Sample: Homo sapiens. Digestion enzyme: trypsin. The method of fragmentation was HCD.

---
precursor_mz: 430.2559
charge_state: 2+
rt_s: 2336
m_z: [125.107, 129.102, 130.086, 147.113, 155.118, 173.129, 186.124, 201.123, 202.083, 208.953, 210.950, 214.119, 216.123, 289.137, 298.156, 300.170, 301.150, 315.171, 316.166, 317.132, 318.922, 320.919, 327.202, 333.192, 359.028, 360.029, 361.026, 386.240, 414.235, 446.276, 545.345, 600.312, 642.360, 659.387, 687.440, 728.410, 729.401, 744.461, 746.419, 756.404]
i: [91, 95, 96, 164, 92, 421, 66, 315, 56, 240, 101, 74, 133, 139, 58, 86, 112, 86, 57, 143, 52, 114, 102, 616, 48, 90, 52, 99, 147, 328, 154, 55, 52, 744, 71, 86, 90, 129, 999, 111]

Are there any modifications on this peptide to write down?
No, nothing to report.

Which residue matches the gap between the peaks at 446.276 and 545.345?
It works out to 99.069, which fits valine (V) (residue mass 99.068).

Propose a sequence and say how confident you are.
LSNVIWK, 99%

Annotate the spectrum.
| m/z | ion |
|---|---|
| 147.113 | y(1)+ |
| 333.192 | y(2)+ |
| 446.276 | y(3)+ |
| 545.345 | y(4)+ |
| 659.387 | y(5)+ |
| 746.419 | y(6)+ |
| 201.123 | b(2)+ |
| 414.235 | b(4)+ |
| 129.102 | y(1)-H2O+ |
| 130.086 | y(1)-NH3+ |
| 316.166 | y(2)-NH3+ |
| 642.360 | y(5)-NH3+ |
| 728.410 | y(6)-H2O+ |
| 173.129 | a(2)+ |
| 386.240 | a(4)+ |
| 186.124 | int. NV-CO |
| 202.083 | int. SN |
| 214.119 | int. NV |
| 300.170 | int. IW |
| 301.150 | int. SNV |
| 327.202 | int. NVI |

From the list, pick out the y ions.
y1, y2, y3, y4, y5 and y6.

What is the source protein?
Calpain-13 (CAPN13, Q6MZZ7), residues 57 to 63.